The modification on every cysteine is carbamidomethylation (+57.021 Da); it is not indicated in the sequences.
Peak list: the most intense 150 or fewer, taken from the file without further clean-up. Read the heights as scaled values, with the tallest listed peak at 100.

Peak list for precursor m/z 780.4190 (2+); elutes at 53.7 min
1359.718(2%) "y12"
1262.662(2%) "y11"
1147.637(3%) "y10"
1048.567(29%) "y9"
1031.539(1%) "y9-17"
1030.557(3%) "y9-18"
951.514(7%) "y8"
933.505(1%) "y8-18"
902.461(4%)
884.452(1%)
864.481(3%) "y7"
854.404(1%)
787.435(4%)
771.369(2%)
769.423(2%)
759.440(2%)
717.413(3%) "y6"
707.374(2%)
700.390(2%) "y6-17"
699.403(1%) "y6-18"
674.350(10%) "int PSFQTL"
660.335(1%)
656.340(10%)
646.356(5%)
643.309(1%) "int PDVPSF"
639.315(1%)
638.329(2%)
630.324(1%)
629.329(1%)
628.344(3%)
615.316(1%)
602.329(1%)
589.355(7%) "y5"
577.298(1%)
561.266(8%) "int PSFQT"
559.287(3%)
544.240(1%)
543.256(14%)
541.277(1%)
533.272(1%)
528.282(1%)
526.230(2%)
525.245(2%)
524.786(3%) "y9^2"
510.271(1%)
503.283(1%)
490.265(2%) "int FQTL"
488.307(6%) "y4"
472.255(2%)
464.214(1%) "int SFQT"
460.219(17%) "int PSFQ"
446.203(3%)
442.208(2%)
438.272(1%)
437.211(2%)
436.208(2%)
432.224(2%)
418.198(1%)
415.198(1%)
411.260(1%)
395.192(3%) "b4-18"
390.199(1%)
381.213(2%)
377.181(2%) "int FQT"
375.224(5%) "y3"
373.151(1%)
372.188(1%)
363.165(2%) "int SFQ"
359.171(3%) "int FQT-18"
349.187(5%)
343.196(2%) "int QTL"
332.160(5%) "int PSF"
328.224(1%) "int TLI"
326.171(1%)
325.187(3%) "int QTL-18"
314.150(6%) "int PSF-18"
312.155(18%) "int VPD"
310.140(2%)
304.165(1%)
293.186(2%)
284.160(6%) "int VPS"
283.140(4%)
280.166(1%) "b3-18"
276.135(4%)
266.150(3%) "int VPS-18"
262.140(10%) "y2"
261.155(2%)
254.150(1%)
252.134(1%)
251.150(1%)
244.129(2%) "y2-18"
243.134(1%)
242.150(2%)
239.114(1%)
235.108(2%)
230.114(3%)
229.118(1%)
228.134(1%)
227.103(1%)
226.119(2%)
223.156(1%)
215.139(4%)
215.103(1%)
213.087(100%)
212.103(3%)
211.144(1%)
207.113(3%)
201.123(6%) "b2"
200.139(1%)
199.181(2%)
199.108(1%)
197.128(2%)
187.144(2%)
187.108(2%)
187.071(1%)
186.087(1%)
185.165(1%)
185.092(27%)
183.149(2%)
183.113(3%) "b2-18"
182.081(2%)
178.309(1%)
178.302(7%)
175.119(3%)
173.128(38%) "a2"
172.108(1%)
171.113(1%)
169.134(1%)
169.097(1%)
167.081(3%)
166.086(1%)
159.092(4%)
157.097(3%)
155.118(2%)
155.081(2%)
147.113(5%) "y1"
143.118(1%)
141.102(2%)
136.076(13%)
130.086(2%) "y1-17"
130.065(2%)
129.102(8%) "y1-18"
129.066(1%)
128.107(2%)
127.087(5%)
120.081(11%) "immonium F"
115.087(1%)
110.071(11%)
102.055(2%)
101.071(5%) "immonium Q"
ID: TVPDVPSFQTLIDK
How sure: 0.99
PTMs: none; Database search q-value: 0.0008; Precursor neutral mass: 1558.823 Da

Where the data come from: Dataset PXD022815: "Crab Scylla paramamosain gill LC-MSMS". Taxon: Scylla paramamosain. Digested with trypsin. The peptide ions were fragmented by HCD; the mass spectrometer was Orbitrap Fusion Lumos.